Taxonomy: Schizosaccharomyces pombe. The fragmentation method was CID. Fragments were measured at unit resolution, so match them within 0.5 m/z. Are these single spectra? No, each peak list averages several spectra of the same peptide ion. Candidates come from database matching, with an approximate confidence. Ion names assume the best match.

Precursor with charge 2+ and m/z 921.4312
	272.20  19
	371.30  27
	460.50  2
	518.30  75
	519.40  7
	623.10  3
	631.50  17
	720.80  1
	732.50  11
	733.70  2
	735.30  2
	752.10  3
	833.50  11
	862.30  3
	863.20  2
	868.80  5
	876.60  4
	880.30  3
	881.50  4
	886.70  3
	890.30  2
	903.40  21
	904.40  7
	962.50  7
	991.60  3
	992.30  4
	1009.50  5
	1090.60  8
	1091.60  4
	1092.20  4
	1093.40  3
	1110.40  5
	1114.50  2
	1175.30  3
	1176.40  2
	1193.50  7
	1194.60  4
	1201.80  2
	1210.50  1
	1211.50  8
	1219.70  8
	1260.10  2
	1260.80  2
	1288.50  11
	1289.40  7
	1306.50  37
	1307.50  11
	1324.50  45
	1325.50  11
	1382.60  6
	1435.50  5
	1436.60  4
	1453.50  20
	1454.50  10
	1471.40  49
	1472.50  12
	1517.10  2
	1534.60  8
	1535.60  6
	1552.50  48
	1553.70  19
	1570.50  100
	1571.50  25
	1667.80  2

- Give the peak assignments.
  y2 272.20; y3 371.30; y4 518.30; y4 13C 519.40; b5 623.10; y5 631.50; y6 732.50; b6-17 735.30; y7 833.50; b7-18 862.30; b7-18 13C 863.20; b7 880.30; y8 962.50; b8-17 992.30; b8 1009.50; y9 1090.60; y9 13C 1091.60; b9 1110.40; b10-18 1193.50; b10 1211.50; y10 1219.70; b11-18 1306.50; b11 1324.50; b11 13C 1325.50; y11 1382.60; b12-18 1453.50; b12-18 13C 1454.50; b14 1667.80

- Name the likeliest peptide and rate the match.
  1. NTDEYEQETTIFVPR (0.99)

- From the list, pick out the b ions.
  b5, b7, b8, b9, b10, b11 and b14.

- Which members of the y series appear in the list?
  y2, y3, y4, y5, y6, y7, y8, y9, y10 and y11.